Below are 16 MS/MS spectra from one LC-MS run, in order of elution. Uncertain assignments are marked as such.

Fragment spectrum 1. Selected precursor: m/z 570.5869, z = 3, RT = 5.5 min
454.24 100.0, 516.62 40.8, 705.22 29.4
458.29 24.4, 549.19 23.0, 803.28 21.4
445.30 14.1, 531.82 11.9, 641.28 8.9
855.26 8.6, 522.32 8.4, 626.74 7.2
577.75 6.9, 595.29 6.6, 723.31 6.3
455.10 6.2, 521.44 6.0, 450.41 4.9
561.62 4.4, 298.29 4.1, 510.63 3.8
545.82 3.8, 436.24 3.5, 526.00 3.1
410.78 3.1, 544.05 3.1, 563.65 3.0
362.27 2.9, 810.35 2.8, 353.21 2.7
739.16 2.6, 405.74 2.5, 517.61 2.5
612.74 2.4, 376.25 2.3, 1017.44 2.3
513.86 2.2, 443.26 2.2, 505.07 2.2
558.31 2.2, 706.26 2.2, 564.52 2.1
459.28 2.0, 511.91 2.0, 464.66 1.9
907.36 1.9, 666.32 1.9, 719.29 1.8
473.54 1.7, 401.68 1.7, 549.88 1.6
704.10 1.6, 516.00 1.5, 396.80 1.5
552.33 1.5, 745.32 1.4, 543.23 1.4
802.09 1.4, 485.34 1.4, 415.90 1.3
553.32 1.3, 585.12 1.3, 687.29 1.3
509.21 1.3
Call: (tmt)-SGS(ph)M(ox)DPSGAHPSVR (98%)
Matched peaks: 458.29 [y4] | 595.29 [y5] | 723.31 [y7] | 362.27 [y7++] | 810.35 [y8] | 405.74 [y8++] | 454.24 [y9++] | 803.28 [b5] | 558.31 [b9++] | 443.26 [b3-H3PO4] | 705.22 [b5-H3PO4] | 1017.44 [b9-H3PO4] | 549.19 [b9-H2O++] | 577.75 [b10-H3PO4++] | 445.30 [b7-H3PO4++ or y9-H2O++] | 459.28 [y4 iso1] | 706.26 [b5-H3PO4 iso1]

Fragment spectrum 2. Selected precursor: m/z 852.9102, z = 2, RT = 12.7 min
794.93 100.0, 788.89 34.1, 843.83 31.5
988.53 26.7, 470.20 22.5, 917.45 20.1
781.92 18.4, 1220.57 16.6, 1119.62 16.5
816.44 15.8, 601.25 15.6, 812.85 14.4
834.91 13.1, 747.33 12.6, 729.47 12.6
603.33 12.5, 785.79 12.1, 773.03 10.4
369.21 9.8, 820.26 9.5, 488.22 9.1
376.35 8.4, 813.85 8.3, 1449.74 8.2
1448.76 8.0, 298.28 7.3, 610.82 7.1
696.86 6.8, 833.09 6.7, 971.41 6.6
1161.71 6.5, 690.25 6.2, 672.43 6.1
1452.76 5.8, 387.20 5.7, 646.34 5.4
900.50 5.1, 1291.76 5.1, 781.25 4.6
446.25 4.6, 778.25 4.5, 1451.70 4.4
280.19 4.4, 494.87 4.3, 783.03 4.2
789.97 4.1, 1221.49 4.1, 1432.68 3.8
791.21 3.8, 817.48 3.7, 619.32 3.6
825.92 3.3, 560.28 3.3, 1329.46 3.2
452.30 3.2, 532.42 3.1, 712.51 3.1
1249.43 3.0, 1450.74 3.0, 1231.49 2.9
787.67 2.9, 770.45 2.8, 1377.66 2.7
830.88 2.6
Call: (ac)-ATTATMATSGS(ph)ARK(tmt) (90%)
Matched peaks: 376.35 [y1] | 532.42 [y2] | 603.33 [y3] | 770.45 [y4] | 387.20 [b4] | 488.22 [b5] | 619.32 [b6] | 690.25 [b7] | 1329.46 [b13] | 672.43 [y4-H3PO4] | 729.47 [y5-H3PO4] | 816.44 [y6-H3PO4] | 988.53 [y8-H3PO4] | 494.87 [y8-H3PO4++] | 1119.62 [y9-H3PO4] | 560.28 [y9-H3PO4++] | 1220.57 [y10-H3PO4] | 610.82 [y10-H3PO4++] | 1291.76 [y11-H3PO4] | 646.34 [y11-H3PO4++] | 696.86 [y12-H3PO4++] | 747.33 [y13-H3PO4++] | 298.28 [b3-H2O] | 369.21 [b4-H2O] | 470.20 [b5-H2O] | 601.25 [b6-H2O] | 1231.49 [b13-H3PO4] | 917.45 [y7-H3PO4 or b10-H2O] | 843.83 [precursor-H2O++] | 817.48 [y6-H3PO4 iso1] | 1221.49 [y10-H3PO4 iso1]

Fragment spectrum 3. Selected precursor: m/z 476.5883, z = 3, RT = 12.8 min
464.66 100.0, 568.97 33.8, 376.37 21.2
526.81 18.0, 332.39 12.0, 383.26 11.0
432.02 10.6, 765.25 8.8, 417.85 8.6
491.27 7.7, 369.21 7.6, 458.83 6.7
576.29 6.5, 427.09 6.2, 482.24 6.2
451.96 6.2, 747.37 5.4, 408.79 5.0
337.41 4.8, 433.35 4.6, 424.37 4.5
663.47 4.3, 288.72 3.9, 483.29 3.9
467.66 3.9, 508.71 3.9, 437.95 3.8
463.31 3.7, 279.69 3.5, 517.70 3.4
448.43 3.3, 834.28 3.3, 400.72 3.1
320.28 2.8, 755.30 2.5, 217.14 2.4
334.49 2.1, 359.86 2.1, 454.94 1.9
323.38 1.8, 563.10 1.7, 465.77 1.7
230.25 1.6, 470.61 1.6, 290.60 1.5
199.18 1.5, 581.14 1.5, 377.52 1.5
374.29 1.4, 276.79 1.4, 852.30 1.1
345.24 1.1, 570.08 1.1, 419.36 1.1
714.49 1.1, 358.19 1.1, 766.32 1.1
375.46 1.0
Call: (tmt)-AVT(ph)PSSEAK(tmt) (90%)
Matched peaks: 376.37 [y1] | 576.29 [y3] | 663.47 [y4] | 332.39 [y4++] | 424.37 [y6++] | 765.25 [b5] | 383.26 [b5++] | 491.27 [b7++] | 526.81 [b8++] | 747.37 [b5-H2O] | 417.85 [b6-H2O++] | 377.52 [y1 iso1] | 766.32 [b5 iso1]

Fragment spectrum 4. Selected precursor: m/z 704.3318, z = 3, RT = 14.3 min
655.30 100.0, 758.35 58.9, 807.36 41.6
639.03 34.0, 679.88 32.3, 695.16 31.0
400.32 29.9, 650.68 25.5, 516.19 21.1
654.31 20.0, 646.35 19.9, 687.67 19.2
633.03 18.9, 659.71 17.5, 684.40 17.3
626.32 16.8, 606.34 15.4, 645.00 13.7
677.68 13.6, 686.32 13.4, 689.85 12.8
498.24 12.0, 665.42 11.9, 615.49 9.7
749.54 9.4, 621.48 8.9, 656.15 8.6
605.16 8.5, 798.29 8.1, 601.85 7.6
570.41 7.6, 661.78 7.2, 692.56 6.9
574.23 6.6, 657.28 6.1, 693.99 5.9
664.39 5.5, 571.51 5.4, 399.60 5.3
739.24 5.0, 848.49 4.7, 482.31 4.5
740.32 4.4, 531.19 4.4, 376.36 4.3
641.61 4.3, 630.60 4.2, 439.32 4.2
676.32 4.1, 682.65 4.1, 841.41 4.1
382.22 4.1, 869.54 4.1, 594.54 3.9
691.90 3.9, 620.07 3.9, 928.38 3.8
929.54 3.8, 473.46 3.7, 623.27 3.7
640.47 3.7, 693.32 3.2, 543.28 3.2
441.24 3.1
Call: (tmt)-ST(ph)PLASPSPSPGRS(ph)PQR (30%); or (tmt)-STPLAS(ph)PSPSPGRS(ph)PQR (30%); or (tmt)-S(ph)TPLASPSPSPGRS(ph)PQR (20%)
The peaks do not settle the modification site.
Matched peaks (best match): 623.27 [y11++] | 498.24 [b2] | 695.16 [b12++] | 400.32 [y3 or b2-H3PO4] | 807.36 [y15++ or b14-H3PO4++]

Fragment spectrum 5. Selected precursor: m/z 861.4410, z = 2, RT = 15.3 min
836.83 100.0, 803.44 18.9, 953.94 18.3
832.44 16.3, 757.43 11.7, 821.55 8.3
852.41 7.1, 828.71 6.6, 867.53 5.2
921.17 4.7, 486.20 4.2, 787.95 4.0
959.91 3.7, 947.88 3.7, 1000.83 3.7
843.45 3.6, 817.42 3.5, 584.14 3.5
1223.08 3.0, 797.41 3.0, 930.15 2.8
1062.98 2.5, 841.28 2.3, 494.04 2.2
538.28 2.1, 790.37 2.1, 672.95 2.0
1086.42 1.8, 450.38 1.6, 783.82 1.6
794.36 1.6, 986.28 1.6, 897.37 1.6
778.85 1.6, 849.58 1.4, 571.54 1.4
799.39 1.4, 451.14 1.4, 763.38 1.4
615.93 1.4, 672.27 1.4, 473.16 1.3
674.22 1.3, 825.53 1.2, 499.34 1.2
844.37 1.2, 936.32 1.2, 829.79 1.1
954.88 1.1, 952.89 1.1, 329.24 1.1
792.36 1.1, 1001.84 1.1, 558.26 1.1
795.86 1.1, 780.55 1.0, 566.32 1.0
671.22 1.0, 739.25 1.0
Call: (tmt)-QQTST(ph)PVLTQPGR (80%); or (tmt)-QQTS(ph)TPVLTQPGR (5%)
The peaks do not settle the modification site.
Matched peaks (best match): 867.53 [y8] | 486.20 [b2] | 757.43 [b5-H3PO4] | 852.41 [precursor-H2O++]

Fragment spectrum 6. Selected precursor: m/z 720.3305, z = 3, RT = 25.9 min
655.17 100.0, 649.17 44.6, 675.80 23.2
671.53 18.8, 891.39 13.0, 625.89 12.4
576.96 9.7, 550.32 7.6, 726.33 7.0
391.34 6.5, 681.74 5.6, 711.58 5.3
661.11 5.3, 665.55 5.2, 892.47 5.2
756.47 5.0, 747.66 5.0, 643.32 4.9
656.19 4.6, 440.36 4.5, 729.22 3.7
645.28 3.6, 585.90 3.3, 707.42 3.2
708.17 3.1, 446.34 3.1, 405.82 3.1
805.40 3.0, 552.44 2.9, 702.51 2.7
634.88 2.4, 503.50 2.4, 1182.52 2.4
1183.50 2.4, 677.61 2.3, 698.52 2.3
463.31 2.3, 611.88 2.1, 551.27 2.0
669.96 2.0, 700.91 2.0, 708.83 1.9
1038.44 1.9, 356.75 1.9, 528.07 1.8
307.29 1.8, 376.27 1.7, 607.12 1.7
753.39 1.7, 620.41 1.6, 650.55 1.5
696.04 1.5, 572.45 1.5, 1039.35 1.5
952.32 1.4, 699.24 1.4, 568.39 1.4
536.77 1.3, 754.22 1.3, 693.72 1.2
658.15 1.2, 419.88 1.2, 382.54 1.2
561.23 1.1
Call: (tmt)-AS(ph)SRVS(ph)GSFPEDSSK(tmt) (50%); or (tmt)-ASS(ph)RVS(ph)GSFPEDSSK(tmt) (40%)
The peaks do not settle the modification site.
Matched peaks (best match): 463.31 [y2] | 550.32 [y3] | 665.55 [y4] | 891.39 [y6] | 1182.52 [y9] | 711.58 [b4] | 405.82 [b5++] | 805.40 [b12++] | 585.90 [b9-H3PO4++] | 625.89 [b9-H2O++] | 756.47 [b12-H3PO4++] | 551.27 [y3 iso1]

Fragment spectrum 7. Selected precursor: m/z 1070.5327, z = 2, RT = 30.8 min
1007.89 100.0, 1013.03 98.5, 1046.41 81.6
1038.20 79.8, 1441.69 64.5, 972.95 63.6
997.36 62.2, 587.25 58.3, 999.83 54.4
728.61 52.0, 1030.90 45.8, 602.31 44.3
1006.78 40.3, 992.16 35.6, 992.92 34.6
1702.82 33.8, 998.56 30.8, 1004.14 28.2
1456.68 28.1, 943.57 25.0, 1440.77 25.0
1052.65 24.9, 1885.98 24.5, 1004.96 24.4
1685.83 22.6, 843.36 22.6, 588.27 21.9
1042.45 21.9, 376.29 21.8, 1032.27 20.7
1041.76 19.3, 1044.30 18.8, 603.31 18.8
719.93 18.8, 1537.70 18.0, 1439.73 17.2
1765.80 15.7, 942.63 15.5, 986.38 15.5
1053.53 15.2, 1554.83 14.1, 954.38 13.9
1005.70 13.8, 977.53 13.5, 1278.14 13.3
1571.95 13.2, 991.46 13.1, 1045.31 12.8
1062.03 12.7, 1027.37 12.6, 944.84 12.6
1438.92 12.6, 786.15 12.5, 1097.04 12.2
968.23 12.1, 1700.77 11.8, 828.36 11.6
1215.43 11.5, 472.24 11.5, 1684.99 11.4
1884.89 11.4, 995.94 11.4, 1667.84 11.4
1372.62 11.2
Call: (tmt)-LEDQLSEGRNS(ph)PEK(tmt) (85%)
Matched peaks: 376.29 [y1] | 602.31 [y3] | 472.24 [b2] | 587.25 [b3] | 828.36 [b5] | 1044.30 [b7] | 728.61 [y11-H3PO4++] | 786.15 [y12-H3PO4++] | 1027.37 [b7-NH3] | 1440.77 [b11-H3PO4] | 1537.70 [b12-H3PO4] | 588.27 [b3 iso1] | 603.31 [y3 iso1] | 1045.31 [b7 iso1]

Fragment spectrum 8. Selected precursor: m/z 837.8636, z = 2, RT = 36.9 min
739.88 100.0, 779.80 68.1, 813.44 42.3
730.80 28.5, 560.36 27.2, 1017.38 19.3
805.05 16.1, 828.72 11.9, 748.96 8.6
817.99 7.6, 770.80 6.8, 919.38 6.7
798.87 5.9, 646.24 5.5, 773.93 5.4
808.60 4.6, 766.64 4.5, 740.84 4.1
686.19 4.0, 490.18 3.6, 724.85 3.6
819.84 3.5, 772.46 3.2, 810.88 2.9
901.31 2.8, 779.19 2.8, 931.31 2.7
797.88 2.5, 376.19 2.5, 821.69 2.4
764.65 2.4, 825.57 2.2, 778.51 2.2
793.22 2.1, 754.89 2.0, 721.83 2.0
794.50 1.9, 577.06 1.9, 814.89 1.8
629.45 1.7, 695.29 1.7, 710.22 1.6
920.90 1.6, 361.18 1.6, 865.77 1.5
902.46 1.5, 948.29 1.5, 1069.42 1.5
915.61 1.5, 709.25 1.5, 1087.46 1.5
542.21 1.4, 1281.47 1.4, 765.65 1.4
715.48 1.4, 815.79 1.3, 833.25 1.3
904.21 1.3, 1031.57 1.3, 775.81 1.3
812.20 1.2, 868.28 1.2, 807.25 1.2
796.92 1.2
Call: (tmt)-MESS(ph)FGS(ph)PSK(tmt) (75%); or (tmt)-MES(ph)SFGS(ph)PSK(tmt) (25%)
The peaks do not settle the modification site.
Matched peaks (best match): 376.19 [y1] | 560.36 [y3] | 490.18 [b2] | 629.45 [y4-H3PO4] | 1087.46 [y8-H3PO4] | 646.24 [b4-H3PO4] | 793.22 [b5-H3PO4] | 1017.38 [b7-H3PO4] | 828.72 [precursor-H2O++]

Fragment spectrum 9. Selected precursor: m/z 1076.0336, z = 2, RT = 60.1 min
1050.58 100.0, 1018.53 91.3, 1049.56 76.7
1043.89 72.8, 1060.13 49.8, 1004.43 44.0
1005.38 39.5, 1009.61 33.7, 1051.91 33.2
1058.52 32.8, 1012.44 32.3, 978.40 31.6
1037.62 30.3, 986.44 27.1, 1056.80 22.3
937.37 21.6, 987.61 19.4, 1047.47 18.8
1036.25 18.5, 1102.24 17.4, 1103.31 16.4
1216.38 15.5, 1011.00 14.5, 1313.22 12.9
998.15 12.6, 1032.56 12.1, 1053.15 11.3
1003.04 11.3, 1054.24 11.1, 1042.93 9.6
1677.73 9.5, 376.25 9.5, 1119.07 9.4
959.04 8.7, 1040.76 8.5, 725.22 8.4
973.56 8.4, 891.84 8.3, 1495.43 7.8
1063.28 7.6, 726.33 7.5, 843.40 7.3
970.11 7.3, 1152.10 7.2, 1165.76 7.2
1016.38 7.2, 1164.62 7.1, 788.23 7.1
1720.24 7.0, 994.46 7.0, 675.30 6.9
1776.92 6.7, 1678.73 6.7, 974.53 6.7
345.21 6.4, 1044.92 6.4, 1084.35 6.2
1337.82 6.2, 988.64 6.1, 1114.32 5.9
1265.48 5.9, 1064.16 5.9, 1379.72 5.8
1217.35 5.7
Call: (tmt)-DSS(ph)SSLTDPQVSYVK(tmt) (25%); or (tmt)-DSSS(ph)SLTDPQVSYVK(tmt) (25%); or (tmt)-DSSSS(ph)LTDPQVSYVK(tmt) (25%); or (tmt)-DS(ph)SSSLTDPQVSYVK(tmt) (20%)
The peaks do not settle the modification site.
Matched peaks (best match): 376.25 [y1] | 725.22 [y4] | 1049.56 [y7] | 1164.62 [y8] | 1265.48 [y9] | 345.21 [b1] | 1102.24 [b8] | 1032.56 [y7-NH3] | 675.30 [b5-H3PO4] | 788.23 [b6-H3PO4] | 1004.43 [b8-H3PO4] | 1084.35 [b8-H2O] | 1495.43 [b12-H2O] | 1677.73 [b14-H3PO4] | 1678.73 [b14-H3PO4 iso1]

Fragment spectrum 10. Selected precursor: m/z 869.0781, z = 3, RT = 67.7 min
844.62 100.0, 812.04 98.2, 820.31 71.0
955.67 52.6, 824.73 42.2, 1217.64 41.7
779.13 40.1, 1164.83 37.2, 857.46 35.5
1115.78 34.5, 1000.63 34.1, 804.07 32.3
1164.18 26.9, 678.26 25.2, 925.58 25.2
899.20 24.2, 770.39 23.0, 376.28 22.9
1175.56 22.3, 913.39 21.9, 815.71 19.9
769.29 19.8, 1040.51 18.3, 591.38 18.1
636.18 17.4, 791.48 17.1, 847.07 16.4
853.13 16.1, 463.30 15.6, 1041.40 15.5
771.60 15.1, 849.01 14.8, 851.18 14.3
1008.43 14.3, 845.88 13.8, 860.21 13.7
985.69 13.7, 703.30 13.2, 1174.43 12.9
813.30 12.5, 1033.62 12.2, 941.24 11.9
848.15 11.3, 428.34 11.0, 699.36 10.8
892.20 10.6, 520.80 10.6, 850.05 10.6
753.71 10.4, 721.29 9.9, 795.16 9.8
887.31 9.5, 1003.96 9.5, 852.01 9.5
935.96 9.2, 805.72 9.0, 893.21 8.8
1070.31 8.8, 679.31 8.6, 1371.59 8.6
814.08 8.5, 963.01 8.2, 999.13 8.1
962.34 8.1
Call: (tmt)-NS(ph)ADDEELTNDSLTLSQSK(tmt) (98%)
Matched peaks: 376.28 [y1] | 463.30 [y2] | 591.38 [y3] | 678.26 [y4] | 791.48 [y5] | 812.04 [b5] | 941.24 [b6] | 1070.31 [b7] | 857.46 [b13++] | 1115.78 [b18++] | 795.16 [b5-NH3] | 679.31 [y4 iso1]

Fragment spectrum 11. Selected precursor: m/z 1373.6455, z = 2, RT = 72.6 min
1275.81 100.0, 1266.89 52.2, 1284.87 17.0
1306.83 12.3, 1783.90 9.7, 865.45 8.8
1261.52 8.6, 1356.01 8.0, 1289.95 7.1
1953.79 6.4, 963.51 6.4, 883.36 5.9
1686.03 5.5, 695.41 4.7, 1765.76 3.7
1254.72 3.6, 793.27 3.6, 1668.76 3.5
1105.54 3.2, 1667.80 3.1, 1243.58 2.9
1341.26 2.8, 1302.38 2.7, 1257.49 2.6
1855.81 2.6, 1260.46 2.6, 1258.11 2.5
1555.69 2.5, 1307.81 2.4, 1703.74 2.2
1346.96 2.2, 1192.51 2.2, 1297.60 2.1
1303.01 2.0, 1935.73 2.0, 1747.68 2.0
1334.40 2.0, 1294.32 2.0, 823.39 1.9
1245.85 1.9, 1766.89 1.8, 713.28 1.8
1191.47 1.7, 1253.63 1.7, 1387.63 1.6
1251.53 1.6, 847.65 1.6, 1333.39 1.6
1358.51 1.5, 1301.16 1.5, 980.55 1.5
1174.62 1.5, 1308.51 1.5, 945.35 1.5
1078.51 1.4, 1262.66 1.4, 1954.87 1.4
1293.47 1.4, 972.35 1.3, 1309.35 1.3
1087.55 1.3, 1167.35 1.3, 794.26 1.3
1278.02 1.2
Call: (tmt)-AGMSSNQSISS(ph)PVLDAVPRT(ph)PSR (50%); or (tmt)-AGMSSNQSISS(ph)PVLDAVPRTPS(ph)R (25%)
The peaks do not settle the modification site.
Matched peaks (best match): 793.27 [y6] | 963.51 [y8] | 1105.54 [b9] | 1555.69 [b13] | 1668.76 [b14] | 1783.90 [b15] | 1953.79 [b17] | 695.41 [y6-H3PO4] | 865.45 [y8-H3PO4] | 980.55 [y9-H3PO4] | 1289.95 [y12-H3PO4] | 1261.52 [b11-H3PO4] | 1686.03 [b15-H3PO4] | 1765.76 [b15-H2O] | 1855.81 [b17-H3PO4] | 1935.73 [b17-H2O] | 1262.66 [b11-H3PO4 iso1] | 1954.87 [b17 iso1]

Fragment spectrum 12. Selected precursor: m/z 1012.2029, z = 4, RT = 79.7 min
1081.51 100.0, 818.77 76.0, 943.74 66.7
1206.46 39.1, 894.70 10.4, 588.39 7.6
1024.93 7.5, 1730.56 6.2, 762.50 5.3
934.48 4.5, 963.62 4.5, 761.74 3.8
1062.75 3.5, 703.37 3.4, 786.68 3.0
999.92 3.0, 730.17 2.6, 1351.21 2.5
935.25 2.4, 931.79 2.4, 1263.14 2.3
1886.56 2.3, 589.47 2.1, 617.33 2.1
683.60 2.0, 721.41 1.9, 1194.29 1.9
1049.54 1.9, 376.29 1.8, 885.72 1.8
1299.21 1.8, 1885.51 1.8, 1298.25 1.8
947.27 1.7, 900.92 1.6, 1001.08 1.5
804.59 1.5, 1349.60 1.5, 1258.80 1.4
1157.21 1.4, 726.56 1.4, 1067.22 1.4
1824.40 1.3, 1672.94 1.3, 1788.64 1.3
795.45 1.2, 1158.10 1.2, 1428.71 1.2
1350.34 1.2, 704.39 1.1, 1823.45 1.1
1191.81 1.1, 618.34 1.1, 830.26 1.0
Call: (tmt)-M(ox)LPHAPGVQM(ox)QAIPEDAIPEES(ph)GDEDEDDPDK(tmt) (98%)
Matched peaks: 588.39 [y3] | 703.37 [y4] | 1062.75 [y7] | 943.74 [y14++] | 999.92 [y15++] | 1206.46 [y19++] | 1024.93 [b17++] | 1081.51 [b18++] | 894.70 [y14-H3PO4++] | 818.77 [b13++ or y5] | 589.47 [y3 iso1] | 704.39 [y4 iso1]

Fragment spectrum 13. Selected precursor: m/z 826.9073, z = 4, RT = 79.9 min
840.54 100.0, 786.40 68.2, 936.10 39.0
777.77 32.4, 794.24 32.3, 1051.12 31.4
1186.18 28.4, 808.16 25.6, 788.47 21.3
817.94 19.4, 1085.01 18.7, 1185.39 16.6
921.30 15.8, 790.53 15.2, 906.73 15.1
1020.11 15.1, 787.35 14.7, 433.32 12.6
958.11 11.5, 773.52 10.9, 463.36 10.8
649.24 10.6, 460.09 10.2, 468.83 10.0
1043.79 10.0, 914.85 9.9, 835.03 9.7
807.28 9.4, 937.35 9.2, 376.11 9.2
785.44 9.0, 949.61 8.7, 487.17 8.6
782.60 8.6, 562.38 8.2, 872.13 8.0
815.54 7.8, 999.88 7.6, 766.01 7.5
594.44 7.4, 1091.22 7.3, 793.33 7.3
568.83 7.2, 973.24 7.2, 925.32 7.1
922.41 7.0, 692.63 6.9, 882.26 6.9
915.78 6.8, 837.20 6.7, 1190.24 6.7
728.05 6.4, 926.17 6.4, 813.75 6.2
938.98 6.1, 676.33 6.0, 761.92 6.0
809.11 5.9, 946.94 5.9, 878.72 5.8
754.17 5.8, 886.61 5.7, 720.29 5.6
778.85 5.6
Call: (tmt)-TGDLGIPPNPEDRSPS(ph)PEPIYNSEGK(tmt) (55%); or (tmt)-TGDLGIPPNPEDRS(ph)PSPEPIYNSEGK(tmt) (35%)
The peaks do not settle the modification site.
Matched peaks (best match): 376.11 [y1] | 433.32 [y2] | 562.38 [y3] | 649.24 [y4] | 568.83 [y8++] | 786.40 [b6] | 1190.24 [b20++] | 886.61 [y14-H3PO4++] | 1085.01 [b18++ or b19-H3PO4++] | 787.35 [b6 iso1]

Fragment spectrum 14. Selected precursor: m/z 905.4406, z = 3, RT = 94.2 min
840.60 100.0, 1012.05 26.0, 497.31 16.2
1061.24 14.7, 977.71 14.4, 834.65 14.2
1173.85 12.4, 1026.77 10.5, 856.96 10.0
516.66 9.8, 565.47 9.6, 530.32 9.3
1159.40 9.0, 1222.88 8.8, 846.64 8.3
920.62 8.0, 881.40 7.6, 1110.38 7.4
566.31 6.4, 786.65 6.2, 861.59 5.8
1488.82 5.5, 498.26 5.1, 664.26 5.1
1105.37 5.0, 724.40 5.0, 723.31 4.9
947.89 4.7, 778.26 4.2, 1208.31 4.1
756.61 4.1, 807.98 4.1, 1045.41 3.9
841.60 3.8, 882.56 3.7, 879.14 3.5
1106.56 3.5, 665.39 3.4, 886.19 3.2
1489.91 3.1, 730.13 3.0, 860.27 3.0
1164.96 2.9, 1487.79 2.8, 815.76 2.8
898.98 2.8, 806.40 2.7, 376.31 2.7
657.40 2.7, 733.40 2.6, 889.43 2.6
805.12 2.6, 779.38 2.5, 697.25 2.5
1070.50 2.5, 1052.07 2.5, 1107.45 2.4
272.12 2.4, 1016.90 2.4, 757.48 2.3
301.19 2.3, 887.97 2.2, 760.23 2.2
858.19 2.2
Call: (tmt)-APVPEPGLDLS(ph)LSPRPDS(ph)PQPR (50%); or (tmt)-APVPEPGLDLSLS(ph)PRPDS(ph)PQPR (50%)
The peaks do not settle the modification site.
Matched peaks (best match): 272.12 [y2] | 664.26 [y5] | 565.47 [y9++] | 1061.24 [y18++] | 1159.40 [y20++] | 301.19 [b1] | 723.31 [b5] | 778.26 [y7-H3PO4] | 756.61 [y13-H3PO4++] | 898.98 [y16-H3PO4++] | 1012.05 [y18-H3PO4++] | 1487.79 [b13-H3PO4] | 497.31 [y4 or b3] | 516.66 [y8++ or y9-H3PO4++]

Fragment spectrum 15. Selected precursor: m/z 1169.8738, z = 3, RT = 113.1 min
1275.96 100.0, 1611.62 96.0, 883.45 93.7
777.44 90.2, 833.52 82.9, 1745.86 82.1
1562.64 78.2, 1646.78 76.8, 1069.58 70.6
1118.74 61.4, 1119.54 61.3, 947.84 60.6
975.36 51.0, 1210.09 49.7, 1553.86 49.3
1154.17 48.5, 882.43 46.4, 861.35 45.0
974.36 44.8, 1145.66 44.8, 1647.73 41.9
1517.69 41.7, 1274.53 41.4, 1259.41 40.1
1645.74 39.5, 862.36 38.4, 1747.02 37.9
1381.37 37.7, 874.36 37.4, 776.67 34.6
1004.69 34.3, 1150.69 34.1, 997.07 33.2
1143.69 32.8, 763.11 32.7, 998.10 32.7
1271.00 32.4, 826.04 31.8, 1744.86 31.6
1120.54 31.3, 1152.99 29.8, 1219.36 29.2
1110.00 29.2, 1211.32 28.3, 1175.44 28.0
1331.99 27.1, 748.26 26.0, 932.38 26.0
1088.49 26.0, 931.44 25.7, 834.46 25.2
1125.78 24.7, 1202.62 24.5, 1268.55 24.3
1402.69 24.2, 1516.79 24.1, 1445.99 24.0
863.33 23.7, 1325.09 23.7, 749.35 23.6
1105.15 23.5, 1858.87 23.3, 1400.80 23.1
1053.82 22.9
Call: (tmt)-C(cam)GLGQENS(ph)DNEHLVENEVSLLLEESDLR (99%)
Matched peaks: 748.26 [y6] | 861.35 [y7] | 974.36 [y8] | 1402.69 [y12] | 1516.79 [y13] | 1645.74 [y14] | 1744.86 [y15] | 1445.99 [y24++] | 874.36 [b6] | 826.04 [b12++] | 882.43 [b13++] | 932.38 [b14++] | 1268.55 [y22-H3PO4++] | 833.52 [b13-H3PO4++] | 1004.69 [b16-H3PO4++] | 1118.74 [b18-H3PO4++] | 1331.99 [b22-H3PO4++] | 1053.82 [b16++ or y18-H2O++]

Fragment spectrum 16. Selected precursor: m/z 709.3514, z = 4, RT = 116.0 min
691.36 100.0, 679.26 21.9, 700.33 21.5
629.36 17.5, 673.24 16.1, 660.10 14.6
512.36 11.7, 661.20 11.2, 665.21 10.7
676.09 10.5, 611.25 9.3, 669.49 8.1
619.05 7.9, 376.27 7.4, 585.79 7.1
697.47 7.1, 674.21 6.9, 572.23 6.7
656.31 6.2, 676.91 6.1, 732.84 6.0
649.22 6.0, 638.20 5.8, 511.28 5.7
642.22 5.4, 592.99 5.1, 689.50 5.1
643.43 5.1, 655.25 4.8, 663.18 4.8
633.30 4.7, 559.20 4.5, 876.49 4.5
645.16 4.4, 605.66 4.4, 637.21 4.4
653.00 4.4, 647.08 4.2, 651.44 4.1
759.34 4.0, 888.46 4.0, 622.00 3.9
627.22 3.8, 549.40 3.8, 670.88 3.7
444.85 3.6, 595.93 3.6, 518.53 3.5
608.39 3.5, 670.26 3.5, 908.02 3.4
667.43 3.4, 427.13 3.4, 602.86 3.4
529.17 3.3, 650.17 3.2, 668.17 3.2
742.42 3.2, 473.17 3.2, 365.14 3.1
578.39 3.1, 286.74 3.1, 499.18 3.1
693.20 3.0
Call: (tmt)-EVATEEFNSDISLSDNTT(ph)PVK(tmt) (45%); or (tmt)-EVATEEFNSDISLSDNT(ph)TPVK(tmt) (40%); or (tmt)-EVATEEFNSDISLS(ph)DNTTPVK(tmt) (5%)
The peaks do not settle the modification site.
Matched peaks (best match): 376.27 [y1] | 759.34 [b5] | 888.46 [b6] | 676.09 [b10++]

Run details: The specimen is from Homo sapiens. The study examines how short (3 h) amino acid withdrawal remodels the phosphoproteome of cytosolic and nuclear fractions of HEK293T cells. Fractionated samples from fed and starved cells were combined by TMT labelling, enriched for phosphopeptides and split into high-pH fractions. Sample conditions: strain: HEK293T; material: cells; extract: phosphopeptide enrichment (Fe-NTA); fraction: 4. Proteins were digested with trypsin. Acquisition details: instrument Orbitrap Fusion Lumos, fragmentation CID. Expect fragment mass errors of up to 0.5 m/z.